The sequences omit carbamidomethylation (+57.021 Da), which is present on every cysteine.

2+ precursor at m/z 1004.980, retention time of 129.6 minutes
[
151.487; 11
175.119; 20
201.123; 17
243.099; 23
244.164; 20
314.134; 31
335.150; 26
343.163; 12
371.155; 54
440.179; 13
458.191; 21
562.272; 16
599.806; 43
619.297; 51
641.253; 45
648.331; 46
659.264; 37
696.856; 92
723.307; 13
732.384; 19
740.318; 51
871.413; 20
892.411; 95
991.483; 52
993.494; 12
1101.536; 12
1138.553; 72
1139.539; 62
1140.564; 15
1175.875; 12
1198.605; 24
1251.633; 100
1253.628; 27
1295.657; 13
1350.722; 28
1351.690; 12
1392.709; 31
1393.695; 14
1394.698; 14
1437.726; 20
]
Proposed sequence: [Acetyl]-AEAGSNSVLFVCLGNICR
How sure: 99%
Other possibilities: none in contention
PTMs: acetylation on the N-terminus
Formula: C84H137N25O28S2
Monoisotopic mass: 2007.9506 Da
Matched intensity: 62%
Protein: Low molecular weight phosphotyrosine protein phosphatase (Acp1, A0A8C2LH05)
Location: 2-19
Residues the ladder does not order: A1-E2, N15-I16
Fragment annotation:
  1251.633 y10
  892.411 y7
  1138.553 y9
  371.155 b4
  991.483 y8
  740.318 b8-H2O
  619.297 y5
  641.253 b7-H2O
  659.264 b7
  314.134 b3
  1350.722 y11
  335.150 y2
  243.099 b2
  458.191 b5
  871.413 b9
  1437.726 y12
  175.119 y1
  732.384 y6
  562.272 y4
  440.179 b5-H2O
  343.163 a4

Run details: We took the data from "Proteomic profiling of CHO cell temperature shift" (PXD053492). The sample was sourced from Cricetulus griseus. Conditions of this sample: strain: CHO-K1 (monoclonal antibody producing); material: cells; medium: SFM-II; treatment: 37 °C (no shift). Proteolysis: trypsin. Fragment spectra were generated by HCD and measured on Orbitrap Eclipse.